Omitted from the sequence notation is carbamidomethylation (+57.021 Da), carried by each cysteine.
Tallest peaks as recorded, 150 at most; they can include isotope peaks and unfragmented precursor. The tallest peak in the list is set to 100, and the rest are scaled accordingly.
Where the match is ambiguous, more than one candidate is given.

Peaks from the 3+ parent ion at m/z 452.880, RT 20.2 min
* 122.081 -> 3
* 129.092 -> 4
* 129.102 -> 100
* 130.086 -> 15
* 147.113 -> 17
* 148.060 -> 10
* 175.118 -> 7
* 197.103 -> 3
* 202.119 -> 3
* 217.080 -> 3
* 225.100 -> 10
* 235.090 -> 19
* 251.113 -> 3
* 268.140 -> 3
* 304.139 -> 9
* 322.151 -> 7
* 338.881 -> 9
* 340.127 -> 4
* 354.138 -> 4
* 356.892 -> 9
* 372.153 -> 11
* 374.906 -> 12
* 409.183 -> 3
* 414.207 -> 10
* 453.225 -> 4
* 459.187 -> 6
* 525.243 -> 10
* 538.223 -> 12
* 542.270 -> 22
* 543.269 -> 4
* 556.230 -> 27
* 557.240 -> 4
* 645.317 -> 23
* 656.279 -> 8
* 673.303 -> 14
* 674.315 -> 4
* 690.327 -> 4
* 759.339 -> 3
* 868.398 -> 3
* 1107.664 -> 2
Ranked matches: {"QREQMKPSHSE": "very high"}
Elemental formula: C54H89N19O20S
Monoisotopic mass: 1355.6252 Da
Share of listed intensity explained: 43%
Bond coverage: 8 of 10
Order taken from the database: Q1-E3
Assignments:
ion	m/z
y1	148.060
y2	235.090
y3	372.153
y4	459.187
y5	556.230
b3	414.207
b4	542.270
b5	673.303
y2-H2O	217.080
y3-H2O	354.138
y5-H2O	538.223
b2-NH3	268.140
b4-NH3	525.243
b5-NH3	656.279
internal-PSH-H2O	304.139
internal-PSH	322.151
internal-PSHS	409.183
b4 isotope	543.269

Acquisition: The sample was obtained from Rattus norvegicus. Digestion protease: trypsin. Which instrument? Q Exactive.